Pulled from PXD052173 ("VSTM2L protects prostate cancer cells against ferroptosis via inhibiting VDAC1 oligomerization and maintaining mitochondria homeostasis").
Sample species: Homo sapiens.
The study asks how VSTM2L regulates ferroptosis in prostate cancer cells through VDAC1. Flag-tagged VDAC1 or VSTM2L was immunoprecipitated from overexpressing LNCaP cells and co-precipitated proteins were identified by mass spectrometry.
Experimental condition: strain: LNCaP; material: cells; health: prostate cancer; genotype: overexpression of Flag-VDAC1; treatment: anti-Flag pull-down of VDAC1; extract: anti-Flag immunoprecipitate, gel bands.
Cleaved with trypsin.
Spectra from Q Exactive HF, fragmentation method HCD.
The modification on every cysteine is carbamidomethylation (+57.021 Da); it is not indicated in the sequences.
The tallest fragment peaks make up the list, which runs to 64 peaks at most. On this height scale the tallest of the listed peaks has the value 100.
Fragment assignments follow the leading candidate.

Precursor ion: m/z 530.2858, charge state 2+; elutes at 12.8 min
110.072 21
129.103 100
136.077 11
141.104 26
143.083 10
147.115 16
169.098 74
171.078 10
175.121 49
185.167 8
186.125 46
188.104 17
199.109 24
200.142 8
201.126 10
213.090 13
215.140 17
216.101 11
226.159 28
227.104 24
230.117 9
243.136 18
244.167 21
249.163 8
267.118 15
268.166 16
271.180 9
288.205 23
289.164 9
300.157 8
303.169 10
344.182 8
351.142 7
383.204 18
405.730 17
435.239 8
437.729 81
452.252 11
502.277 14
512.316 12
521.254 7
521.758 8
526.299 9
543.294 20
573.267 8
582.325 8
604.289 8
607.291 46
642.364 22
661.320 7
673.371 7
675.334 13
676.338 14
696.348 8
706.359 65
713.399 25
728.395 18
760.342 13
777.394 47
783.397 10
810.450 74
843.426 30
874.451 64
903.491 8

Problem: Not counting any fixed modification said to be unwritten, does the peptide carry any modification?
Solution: Yes, oxidation on M8.

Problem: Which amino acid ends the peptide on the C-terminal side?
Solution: R (arginine).

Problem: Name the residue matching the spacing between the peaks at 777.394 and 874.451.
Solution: The peaks are 97.057 apart, matching proline (P) with residue mass 97.053.

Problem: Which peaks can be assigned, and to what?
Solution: y1 +R (175.121) | y2 +L (288.205) | y3 +M(+15.99) (435.239) | y5 +GD (607.291) | y6 +V (706.359) | y7 +A (777.394) | y8 +P (874.451) | y8^2 (437.729) | b2 +GK (186.125) | y2-NH3 (271.180) | y5-CH4SO (543.294) | y6-CH4SO (642.364) | y7-CH4SO (713.399) | y8-CH4SO (810.450) | y8-CH4SO^2 (405.730) | b2-NH3 (169.098) | int(PAV) (268.166)

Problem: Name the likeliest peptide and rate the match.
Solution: GKPAVGDM(+15.99)LR, 99%

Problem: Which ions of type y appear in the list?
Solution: y1, y2, y3, y5, y6, y7 and y8.

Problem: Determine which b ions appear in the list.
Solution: b2.

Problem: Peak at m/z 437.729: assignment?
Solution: It is y8^2 at m/z 437.729: the last 8 residues (PAVGDMLR), charge 2+.

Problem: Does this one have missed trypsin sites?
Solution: No missed cleavages.